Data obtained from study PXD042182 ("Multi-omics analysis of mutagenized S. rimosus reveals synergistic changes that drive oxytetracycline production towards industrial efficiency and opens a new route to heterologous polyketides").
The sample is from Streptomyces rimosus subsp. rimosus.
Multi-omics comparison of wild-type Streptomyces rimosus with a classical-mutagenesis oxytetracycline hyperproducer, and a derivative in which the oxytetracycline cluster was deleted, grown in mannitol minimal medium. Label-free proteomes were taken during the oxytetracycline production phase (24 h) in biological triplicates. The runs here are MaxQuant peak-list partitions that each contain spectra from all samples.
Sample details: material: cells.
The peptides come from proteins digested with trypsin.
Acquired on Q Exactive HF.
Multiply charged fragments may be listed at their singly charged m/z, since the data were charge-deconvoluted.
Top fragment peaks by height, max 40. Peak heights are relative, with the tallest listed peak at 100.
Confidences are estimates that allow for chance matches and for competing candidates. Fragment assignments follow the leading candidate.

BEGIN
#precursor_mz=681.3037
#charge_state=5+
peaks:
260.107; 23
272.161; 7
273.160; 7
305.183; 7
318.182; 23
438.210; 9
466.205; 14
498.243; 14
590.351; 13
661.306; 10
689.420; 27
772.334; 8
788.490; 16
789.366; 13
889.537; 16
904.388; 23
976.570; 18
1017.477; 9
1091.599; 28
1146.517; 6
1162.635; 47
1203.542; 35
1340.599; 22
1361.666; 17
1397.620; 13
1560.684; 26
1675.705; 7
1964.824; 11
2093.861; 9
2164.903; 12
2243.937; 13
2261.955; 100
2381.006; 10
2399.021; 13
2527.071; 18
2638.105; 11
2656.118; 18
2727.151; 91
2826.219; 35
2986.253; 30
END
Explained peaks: int. VC[Carbamidomethyl] at 260.11, b(3) at 318.18, y(4) at 498.24, y(5) at 661.31, y(6)-17 at 772.33, y(6) at 789.37, y(7) at 904.39, y(8) at 1017.48, y(9) at 1146.52, y(10) at 1203.54, y(11) at 1340.60, y(12) at 1397.62, y(13) at 1560.68, y(14) at 1675.71, y(17) at 1964.82, y(18) at 2093.86, y(19) at 2164.90, y(20)-18 at 2243.94, y(20) at 2261.96, y(21)-18 at 2381.01, y(21) at 2399.02, y(23) at 2527.07, y(24)-18 at 2638.11, y(24) at 2656.12, y(25) at 2727.15, y(26) at 2826.22, y(27) at 2986.25
Top hit: FAVVC[Carbamidomethyl]VAEGAHPAEGTMDYGHGEIDQYGHER
Est. probability: 0.99
Molecular formula: C146H212N42O49S2
Calculated monoisotopic mass: 3401.4830 Da
Error: -0.3 ppm
Intensity explained: 73%
Backbone bonds with an ion: 22 of 30
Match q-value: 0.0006
From protein: ATP-dependent 6-phosphofructokinase (pfp, A0ABY3YYY4)
Protein positions: 215-245
Taxon: Streptomyces rimosus
Observed mass: 3401.482 Da
Order not shown by the fragments: F1-V3, G9-A10, G15-M17, G28-R31